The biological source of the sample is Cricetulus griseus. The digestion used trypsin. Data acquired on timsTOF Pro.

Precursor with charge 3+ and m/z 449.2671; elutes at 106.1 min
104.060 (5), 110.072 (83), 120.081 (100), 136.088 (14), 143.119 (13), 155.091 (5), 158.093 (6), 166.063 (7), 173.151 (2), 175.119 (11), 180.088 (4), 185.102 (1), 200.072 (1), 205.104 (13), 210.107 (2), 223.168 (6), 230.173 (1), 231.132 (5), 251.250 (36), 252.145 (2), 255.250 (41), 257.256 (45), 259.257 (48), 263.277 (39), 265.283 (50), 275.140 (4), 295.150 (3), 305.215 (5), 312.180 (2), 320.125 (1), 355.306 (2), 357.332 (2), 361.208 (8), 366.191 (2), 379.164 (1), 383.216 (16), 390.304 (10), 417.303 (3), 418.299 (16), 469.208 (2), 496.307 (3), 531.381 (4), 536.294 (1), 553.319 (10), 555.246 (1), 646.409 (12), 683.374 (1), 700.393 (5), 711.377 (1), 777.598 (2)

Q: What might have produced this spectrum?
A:
* (+304.21)-LIDFGIAHR (confidence 99%)

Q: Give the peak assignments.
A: 110.072 [imm. H] | 120.081 [imm. F] | 158.093 [y1-17] | 175.119 [y1] | 295.150 [y2-17] | 305.215 [whole tag] | 312.180 [y2] | 320.125 [int. DFG] | 366.191 [y3-17] | 383.216 [y3] | 390.304 [a1] | 418.299 [b1] | 496.307 [y4] | 531.381 [b2] | 536.294 [y5-17] | 553.319 [y5] | 646.409 [b3] | 683.374 [y6-17] | 700.393 [y6]